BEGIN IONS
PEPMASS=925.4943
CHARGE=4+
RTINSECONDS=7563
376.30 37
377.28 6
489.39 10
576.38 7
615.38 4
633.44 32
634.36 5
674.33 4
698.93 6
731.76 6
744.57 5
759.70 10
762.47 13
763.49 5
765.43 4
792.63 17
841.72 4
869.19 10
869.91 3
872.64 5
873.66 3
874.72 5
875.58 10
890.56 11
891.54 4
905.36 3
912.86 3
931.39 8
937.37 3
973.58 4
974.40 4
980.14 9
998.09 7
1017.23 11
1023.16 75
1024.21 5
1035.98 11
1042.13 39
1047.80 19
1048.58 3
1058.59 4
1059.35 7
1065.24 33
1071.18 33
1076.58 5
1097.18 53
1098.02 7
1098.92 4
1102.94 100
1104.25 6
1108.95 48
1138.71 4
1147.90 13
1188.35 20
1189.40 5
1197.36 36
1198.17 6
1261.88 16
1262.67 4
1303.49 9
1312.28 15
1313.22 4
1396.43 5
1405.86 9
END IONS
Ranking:
* (tmt)-M(ox)LLADQGQSW(kyn)K(tmt)EEVVTVETWQEGSLK(tmt) - 85%
* other - 15%
Mass error: -0.0 ppm
Share of listed intensity explained: 42%
Bonds covered: 17 of 25
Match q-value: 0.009
Taxon: Homo sapiens
Observed mass: 3697.948 Da
Ion assignments: {"376.30": "y1+", "377.28": "b1+", "489.39": "y2+", "576.38": "y3+", "615.38": "y4-H2O+", "633.44": "y4+", "634.36": "y4+ M+1", "674.33": "b4+", "744.57": "y5-H2O+", "762.47": "y5+", "763.49": "y5+ M+1", "869.19": "b11++", "890.56": "y6+", "891.54": "y6+ M+1", "974.40": "b7+", "998.09": "b13++", "1047.80": "b14++", "1058.59": "y7-H2O+", "1076.58": "y7+", "1097.18": "b15++", "1138.71": "b16-H2O++", "1147.90": "b16++", "1188.35": "b17-H2O++", "1197.36": "b17++", "1261.88": "b18++", "1303.49": "b19-H2O++", "1312.28": "b19++", "1405.86": "y10+"}

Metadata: Sample: Homo sapiens. Proteins were digested with trypsin. Measured on Orbitrap Fusion Lumos (CID). Fragment masses are of low resolution, good to about 0.5 m/z.